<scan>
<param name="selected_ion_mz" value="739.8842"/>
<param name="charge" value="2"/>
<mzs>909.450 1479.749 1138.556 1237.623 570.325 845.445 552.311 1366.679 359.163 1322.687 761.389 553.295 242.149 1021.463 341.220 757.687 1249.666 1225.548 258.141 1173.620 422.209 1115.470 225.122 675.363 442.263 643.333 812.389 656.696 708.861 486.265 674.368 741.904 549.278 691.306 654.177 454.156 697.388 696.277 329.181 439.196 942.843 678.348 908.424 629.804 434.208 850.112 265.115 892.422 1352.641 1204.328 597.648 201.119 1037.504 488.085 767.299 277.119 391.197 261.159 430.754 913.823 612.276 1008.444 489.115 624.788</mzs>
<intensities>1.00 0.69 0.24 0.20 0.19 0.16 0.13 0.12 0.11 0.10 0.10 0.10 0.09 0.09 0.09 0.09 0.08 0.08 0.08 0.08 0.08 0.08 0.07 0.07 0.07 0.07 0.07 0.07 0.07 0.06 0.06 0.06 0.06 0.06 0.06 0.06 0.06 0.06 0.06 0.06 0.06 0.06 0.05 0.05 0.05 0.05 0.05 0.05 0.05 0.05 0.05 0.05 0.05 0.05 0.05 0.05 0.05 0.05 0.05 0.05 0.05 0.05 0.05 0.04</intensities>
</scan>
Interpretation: LQVTQPTVGM(ox)NFK (confidence 0.99)
Modified residues: oxidation on M10
Elemental formula: C65H107N17O20S
Share of listed intensity explained: 43%
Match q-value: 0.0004
Protein match: Small ribosomal subunit protein eS17 (Rps17, P63276)
Residues: 117-129
Species: Mus musculus
Order taken from the database: L1-Q2, T7-V8, G9-K13
Fragment ions: 612.276 [y5], 812.389 [y7], 909.450 [y8], 1037.504 [y9], 1138.556 [y10], 1237.623 [y11], 242.149 [b2], 341.220 [b3], 442.263 [b4], 570.325 [b5], 391.197 [y3-NH3], 845.445 [y8-CH4SO], 892.422 [y8-NH3], 1173.620 [y11-CH4SO], 225.122 [b2-NH3], 552.311 [b5-H2O], 553.295 [b5-NH3], 329.181 [QVT internal]

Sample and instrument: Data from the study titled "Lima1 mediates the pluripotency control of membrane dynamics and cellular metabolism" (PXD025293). Sample source (organism): Mus musculus. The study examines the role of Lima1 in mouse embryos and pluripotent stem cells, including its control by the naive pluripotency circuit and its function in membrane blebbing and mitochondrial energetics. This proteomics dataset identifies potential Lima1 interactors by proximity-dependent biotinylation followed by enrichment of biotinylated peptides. Sample details: treatment: proximity-dependent biotinylation of Lima1 interactors; extract: anti-biotin antibody enrichment of biotinylated peptides. Protease: trypsin. What were the spectra measured on? timsTOF Pro. Note that fragments of known charge are reported as if singly charged.